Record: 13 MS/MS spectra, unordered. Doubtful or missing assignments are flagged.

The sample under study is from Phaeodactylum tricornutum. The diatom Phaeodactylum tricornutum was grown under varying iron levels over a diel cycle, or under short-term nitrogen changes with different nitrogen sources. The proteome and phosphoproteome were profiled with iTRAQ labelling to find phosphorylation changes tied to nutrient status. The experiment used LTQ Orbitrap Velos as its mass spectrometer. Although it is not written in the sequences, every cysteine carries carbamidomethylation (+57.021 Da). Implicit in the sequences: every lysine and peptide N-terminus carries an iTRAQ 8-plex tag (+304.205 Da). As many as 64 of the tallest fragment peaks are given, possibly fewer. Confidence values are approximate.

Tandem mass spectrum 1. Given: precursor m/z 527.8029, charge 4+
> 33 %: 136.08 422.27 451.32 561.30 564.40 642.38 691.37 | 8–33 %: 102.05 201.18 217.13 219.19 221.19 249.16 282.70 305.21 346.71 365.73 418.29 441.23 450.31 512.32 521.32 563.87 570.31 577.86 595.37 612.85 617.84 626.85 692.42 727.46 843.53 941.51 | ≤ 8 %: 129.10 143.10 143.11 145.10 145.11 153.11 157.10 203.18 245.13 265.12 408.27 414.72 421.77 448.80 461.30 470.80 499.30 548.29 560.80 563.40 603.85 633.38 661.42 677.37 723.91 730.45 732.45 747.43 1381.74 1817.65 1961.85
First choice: IRSS[Phospho]IPTIEYLK, fair / IRS[Phospho]SIPTIEYLK, speculative
Too few site-determining ions to place the modification firmly.
Interpreted peaks under the best match: immonium E = 102.05, immonium Y = 136.08, y2^2+ = 282.70, tag ion = 305.21, b4-H3PO4^2+ = 365.73, b4^2+ = 414.72, b1 = 418.29, b5-H3PO4^2+ = 422.27, PTIE internal = 441.23, y1 = 451.32, b6-H3PO4^2+ = 470.80, b7-H3PO4^2+ = 521.32, b7-H2O^2+ = 561.30, y2 = 564.40, b7^2+ = 570.31, b8-H3PO4^2+ = 577.86, b8-H2O^2+ = 617.84, b8^2+ = 626.85, b9-H3PO4^2+ = 642.38, b9^2+ = 691.37, b10-H3PO4^2+ = 723.91, y3 = 727.46, b4-H3PO4 = 730.45, b5-H3PO4 = 843.53, b5 = 941.51, b9 = 1381.74

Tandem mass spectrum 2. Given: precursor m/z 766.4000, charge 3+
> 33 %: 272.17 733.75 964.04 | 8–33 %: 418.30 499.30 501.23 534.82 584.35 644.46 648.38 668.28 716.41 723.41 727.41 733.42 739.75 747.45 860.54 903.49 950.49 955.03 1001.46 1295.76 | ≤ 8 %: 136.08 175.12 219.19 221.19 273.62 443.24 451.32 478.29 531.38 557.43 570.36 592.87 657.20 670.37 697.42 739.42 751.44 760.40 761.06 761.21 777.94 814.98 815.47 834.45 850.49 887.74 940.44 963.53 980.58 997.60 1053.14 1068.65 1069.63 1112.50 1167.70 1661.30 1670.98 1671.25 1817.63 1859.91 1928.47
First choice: unidentified

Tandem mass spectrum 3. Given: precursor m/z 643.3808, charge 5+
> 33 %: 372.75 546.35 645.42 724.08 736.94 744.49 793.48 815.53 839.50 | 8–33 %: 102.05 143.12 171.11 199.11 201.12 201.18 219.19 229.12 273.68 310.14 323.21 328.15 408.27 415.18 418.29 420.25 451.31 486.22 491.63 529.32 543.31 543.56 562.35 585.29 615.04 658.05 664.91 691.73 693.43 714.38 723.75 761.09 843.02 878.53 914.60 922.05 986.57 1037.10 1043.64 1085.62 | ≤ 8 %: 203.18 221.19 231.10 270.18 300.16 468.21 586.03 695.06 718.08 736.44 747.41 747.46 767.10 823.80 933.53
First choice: LQVVAVEPTESAVLSGGKPGPHK, firm
Interpreted peaks: immonium E = 102.05, VA-CO internal = 143.12, VA internal = 171.11, PT internal = 199.11, LS internal = 201.12, VE internal = 229.12, TE internal = 231.10, VVA internal = 270.18, AVE internal = 300.16, EPT-H2O internal = 310.14, EPT internal = 328.15, PTES internal = 415.18, b1 = 418.29, y5^2+ = 420.25, y1 = 451.31, PTESA internal = 486.22, y9^3+ = 491.63, y10^3+ = 529.32, b2 = 546.35, y11^3+ = 562.35, PTESAV internal = 585.29, y12^3+ = 586.03, y13^3+ = 615.04, b3 = 645.42, y14^3+ = 658.05, y7^2+ = 664.91, y15^3+ = 691.73, y8^2+ = 693.43, y16^3+ = 724.08, y9^2+ = 736.94, b4 = 744.49, y17^3+ = 767.10, y10^2+ = 793.48, b5 = 815.53, y19^3+ = 823.80, y5 = 839.50, y11^2+ = 843.02, y12^2+ = 878.53, b6 = 914.60, y13^2+ = 922.05, y14^2+ = 986.57, y15^2+ = 1037.10, b7 = 1043.64, y16^2+ = 1085.62

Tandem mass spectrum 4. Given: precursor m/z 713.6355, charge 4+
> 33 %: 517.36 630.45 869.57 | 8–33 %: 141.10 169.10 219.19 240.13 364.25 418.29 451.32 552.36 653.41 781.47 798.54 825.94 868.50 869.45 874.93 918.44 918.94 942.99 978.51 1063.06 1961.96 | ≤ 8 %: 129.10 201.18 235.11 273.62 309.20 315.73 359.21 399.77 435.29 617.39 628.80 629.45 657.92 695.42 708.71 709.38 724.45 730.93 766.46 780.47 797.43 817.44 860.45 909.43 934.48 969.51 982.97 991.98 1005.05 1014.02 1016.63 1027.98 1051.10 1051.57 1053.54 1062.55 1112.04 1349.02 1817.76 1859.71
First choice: unidentified

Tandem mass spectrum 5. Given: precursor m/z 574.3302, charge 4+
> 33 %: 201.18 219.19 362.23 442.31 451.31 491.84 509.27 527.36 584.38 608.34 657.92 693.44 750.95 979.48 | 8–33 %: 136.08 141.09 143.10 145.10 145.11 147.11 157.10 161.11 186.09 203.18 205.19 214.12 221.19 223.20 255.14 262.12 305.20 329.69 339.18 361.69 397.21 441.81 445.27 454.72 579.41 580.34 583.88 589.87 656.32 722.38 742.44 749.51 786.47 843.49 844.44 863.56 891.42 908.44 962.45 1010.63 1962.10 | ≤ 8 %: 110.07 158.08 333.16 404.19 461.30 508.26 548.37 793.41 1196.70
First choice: GM[Oxidation]VNADAFNAVKK via the M+1 peak, firm
Interpreted peaks: NA internal = 186.09, VN internal = 214.12, FN internal = 262.12, AFN internal = 333.16, b1 = 362.23, AFNA internal = 404.19, y2^2+ = 442.31, b2-CH4SO = 445.27, y1 = 451.31, y3^2+ = 491.84, b2 = 509.27, y4^2+ = 527.36, a3 = 580.34, y5^2+ = 584.38, b3 = 608.34, y6^2+ = 657.92, y7^2+ = 693.44, b4 = 722.38, y8-NH3^2+ = 742.44, y8^2+ = 750.95, y9^2+ = 786.47, b5 = 793.41, y10^2+ = 843.49, b6-CH4SO = 844.44, b6-NH3 = 891.42, b6 = 908.44, b7-NH3 = 962.45, b7 = 979.48

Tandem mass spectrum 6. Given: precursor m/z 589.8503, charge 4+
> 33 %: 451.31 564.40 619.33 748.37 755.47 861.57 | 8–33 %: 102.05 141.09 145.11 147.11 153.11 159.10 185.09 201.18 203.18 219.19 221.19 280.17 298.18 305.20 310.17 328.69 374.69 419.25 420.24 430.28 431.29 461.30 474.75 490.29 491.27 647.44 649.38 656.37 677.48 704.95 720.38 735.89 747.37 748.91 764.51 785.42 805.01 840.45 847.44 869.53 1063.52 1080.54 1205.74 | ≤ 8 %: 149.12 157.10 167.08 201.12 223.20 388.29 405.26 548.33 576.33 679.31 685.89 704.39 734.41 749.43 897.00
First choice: N[Deamidated]AQEVTDKPSLIK, fair / NAQ[Deamidated]EVTDKPSLIK, speculative
Interpreted peaks under the best match: immonium E = 102.05, PS-CO internal = 157.10, PS-H2O internal = 167.08, PS internal = 185.09, VT internal = 201.12, PSL-H2O internal = 280.17, PSL internal = 298.18, b1 = 420.24, y5^2+ = 431.29, y1 = 451.31, b2 = 491.27, DK internal = 548.33, y2 = 564.40, b3 = 619.33, y6^2+ = 647.44, TDK internal = 649.38, y3 = 677.48, y7^2+ = 704.95, a4 = 720.38, b4 = 748.37, y8^2+ = 755.47, y4 = 764.51, y9^2+ = 805.01, b10^2+ = 840.45, b5 = 847.44, y5 = 861.57, y10^2+ = 869.53, b11^2+ = 897.00, b7 = 1063.52

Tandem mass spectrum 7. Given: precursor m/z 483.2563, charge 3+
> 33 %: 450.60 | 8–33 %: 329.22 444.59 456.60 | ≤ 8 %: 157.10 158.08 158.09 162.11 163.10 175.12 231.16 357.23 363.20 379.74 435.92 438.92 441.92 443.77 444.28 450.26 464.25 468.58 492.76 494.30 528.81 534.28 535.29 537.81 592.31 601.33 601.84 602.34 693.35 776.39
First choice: RLT[Phospho]TGATSTR, firm
Interpreted peaks: y1-NH3 = 158.09, y1 = 175.12, b1^2+ = 231.16, b3-H3PO4^2+ = 329.22, y3 = 363.20, b4-H3PO4^2+ = 379.74, b6-H3PO4^2+ = 443.77, parent-H3PO4^3+ = 450.60, y4 = 464.25, b6^2+ = 492.76, b7-H3PO4^2+ = 494.30, b7-H2O^2+ = 534.28, y5 = 535.29, b8-H3PO4^2+ = 537.81, y6 = 592.31, y7 = 693.35, y8-H3PO4 = 776.39

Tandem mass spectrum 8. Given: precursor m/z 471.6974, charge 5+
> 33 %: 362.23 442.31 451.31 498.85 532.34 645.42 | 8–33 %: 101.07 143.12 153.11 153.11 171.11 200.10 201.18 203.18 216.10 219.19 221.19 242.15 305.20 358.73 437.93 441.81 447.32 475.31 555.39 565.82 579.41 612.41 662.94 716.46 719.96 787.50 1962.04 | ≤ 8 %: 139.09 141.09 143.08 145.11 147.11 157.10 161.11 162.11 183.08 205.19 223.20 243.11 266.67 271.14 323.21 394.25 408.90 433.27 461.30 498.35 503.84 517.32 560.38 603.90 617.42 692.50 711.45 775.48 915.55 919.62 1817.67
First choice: GLGLAAQNTNLLKK via the M+1 peak, firm
Interpreted peaks: immonium Q = 101.07, AA internal = 143.08, LG-CO internal = 143.12, LG internal = 171.11, AQ internal = 200.10, NT internal = 216.10, GLA internal = 242.15, QN internal = 243.11, AAQ internal = 271.14, b1 = 362.23, y2^2+ = 442.31, a2 = 447.32, y1 = 451.31, b2 = 475.31, y3^2+ = 498.85, b3 = 532.34, y4^2+ = 555.39, y5-NH3^2+ = 603.90, y5^2+ = 612.41, a4 = 617.42, b4 = 645.42, y6^2+ = 662.94, y7-NH3^2+ = 711.45, b5 = 716.46, y7^2+ = 719.96, y8-NH3^2+ = 775.48, b6 = 787.50, b7 = 915.55

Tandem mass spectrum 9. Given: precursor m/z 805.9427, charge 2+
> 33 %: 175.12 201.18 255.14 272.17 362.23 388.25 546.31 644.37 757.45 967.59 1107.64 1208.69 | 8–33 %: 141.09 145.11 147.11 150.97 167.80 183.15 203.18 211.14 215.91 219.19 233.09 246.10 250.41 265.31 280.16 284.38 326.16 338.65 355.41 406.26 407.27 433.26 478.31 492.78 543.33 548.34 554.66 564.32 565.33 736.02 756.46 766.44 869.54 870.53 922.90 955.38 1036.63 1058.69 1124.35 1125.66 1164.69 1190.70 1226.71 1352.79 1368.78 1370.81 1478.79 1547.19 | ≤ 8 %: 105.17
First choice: TAS[Phospho]PILTASLPR, firm
Interpreted peaks: y1 = 175.12, PI-CO internal = 183.15, PI internal = 211.14, y2-NH3 = 255.14, y2 = 272.17, b1 = 406.26, y5 = 543.33, b3-H3PO4 = 546.31, y6 = 644.37, b5-H3PO4 = 756.46, y7 = 757.45, b6-H3PO4 = 869.54, y8 = 870.53, y9 = 967.59, y10-H3PO4 = 1036.63, y11-H3PO4 = 1107.64

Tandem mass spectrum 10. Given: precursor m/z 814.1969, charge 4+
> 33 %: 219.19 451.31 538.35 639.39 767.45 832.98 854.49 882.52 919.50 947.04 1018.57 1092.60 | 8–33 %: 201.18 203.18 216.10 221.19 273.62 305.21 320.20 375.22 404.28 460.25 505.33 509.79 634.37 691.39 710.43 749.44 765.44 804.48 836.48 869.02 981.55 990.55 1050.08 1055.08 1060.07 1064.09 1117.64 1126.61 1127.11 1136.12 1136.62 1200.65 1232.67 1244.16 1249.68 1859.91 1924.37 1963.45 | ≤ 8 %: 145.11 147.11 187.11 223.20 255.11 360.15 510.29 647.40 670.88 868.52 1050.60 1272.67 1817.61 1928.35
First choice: VTEGLDVVDKVESFGSQSGATSK via the M+1 peak, firm
Interpreted peaks: SQ internal = 216.10, tag ion = 305.21, y3^2+ = 320.20, GSQS internal = 360.15, y5-H2O^2+ = 375.22, b1 = 404.28, y1 = 451.31, b2 = 505.33, y2 = 538.35, b3 = 634.37, y3 = 639.39, VDK internal = 647.40, b4 = 691.39, y4 = 710.43, y5-H2O = 749.44, y5 = 767.45, b5 = 804.48, b10^2+ = 832.98, y6-H2O = 836.48, y6 = 854.49, b11^2+ = 882.52, b6 = 919.50, b12^2+ = 947.04, b13-H2O^2+ = 981.55, b13^2+ = 990.55, b7 = 1018.57, b14-H2O^2+ = 1055.08, b14^2+ = 1064.09, b15^2+ = 1092.60, b8 = 1117.64, y9 = 1126.61, b16-H2O^2+ = 1127.11, b16^2+ = 1136.12, b16^2+ 13C = 1136.62, b9 = 1232.67

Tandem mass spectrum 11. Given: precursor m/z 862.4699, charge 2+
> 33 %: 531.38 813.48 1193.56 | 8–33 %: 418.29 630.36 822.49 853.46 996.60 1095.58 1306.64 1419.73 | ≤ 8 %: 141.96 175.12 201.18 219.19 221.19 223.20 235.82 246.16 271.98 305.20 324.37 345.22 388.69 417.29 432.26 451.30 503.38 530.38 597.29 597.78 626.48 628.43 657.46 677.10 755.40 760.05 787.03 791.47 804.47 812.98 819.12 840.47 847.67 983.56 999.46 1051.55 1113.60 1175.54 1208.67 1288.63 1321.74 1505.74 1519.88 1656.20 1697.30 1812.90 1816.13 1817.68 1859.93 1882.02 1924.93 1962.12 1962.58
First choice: LLPPTTS[Phospho]PTSVAR, good / LLPPT[Phospho]TSPTSVAR, speculative / LLPPTT[Phospho]SPTSVAR, speculative
Too few site-determining ions to place the modification firmly.
Interpreted peaks under the best match: y1 = 175.12, y2 = 246.16, y3 = 345.22, b1 = 418.29, y4 = 432.26, a2 = 503.38, b2 = 531.38, y11^2+ = 597.29, y11^2+ 13C = 597.78, b3 = 628.43, y6 = 630.36, parent-H3PO4^2+ = 813.48, parent-H2O^2+ = 853.46, b7-H3PO4 = 996.60, y9 = 999.46, y11-H3PO4 = 1095.58, y11-H2O = 1175.54, y11 = 1193.56, y12-H3PO4 = 1208.67, y12-H2O = 1288.63, y12 = 1306.64

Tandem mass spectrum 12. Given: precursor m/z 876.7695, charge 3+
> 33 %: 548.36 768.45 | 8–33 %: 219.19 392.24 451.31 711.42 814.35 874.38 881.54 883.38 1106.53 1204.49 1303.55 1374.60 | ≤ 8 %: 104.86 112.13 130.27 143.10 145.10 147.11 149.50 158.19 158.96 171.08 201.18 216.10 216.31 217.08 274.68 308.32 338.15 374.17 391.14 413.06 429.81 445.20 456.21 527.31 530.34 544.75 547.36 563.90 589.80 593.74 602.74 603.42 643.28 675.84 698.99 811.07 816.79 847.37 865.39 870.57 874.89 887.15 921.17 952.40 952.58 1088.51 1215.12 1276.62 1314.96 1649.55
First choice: SSS[Phospho]PASSTDVASTNALGYPK, good / SS[Phospho]SPASSTDVASTNALGYPK, speculative
Too few site-determining ions to place the modification firmly.
Interpreted peaks under the best match: TN internal = 216.10, y2^2+ = 274.68, ASTN internal = 374.17, SSTD internal = 391.14, b1 = 392.24, y1 = 451.31, y2 = 548.36, y3 = 711.42, y4 = 768.45, b5 = 814.35, y5 = 881.54, b6-H2O = 883.38, y6 = 952.58, b9-H3PO4 = 1106.53, b9 = 1204.49, b11-H3PO4 = 1276.62, b10 = 1303.55, b11 = 1374.60

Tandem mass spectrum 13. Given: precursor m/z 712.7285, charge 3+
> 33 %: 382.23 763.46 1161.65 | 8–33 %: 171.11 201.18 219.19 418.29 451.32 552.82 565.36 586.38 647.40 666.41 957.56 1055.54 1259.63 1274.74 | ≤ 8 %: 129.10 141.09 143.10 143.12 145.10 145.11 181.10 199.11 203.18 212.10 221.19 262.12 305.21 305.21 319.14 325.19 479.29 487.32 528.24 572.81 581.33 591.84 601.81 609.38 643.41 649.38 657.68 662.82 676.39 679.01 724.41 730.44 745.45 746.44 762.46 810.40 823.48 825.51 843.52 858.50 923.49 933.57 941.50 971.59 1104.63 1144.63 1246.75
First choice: unidentified